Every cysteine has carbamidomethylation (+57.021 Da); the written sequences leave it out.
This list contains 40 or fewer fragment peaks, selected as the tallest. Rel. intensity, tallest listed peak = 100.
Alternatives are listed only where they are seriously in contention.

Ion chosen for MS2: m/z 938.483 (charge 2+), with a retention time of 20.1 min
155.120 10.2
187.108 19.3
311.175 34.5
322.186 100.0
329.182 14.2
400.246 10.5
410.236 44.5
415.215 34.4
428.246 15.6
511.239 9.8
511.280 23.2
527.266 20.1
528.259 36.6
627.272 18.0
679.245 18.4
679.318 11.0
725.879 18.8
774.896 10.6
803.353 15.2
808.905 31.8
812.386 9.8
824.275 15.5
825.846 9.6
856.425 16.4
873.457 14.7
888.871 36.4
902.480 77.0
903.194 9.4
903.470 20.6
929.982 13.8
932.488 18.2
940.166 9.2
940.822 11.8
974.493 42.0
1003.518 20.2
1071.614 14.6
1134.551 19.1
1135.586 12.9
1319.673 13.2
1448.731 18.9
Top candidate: AAVSVEGKMTPPLTGDFR (0.90)
Modified residues: none
Intensity explained: 61%
Bond coverage: 7 of 17
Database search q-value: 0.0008
Annotated peaks:
322.19 → y2
902.48 → y8
410.24 → b5-H2O
974.49 → b10
311.18 → b4-H2O
415.22 → VSVE internal
808.91 → y15-H2O^2
1003.52 → y9
527.27 → b11-H2O^2
187.11 → VS internal
1134.55 → y10
1448.73 → y13
856.43 → b9-NH3
428.25 → b5
873.46 → b9
329.18 → b4
929.98 → parent-NH3^2
1319.67 → y12

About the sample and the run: Protease: trypsin. MS2 fragmentation method: CID.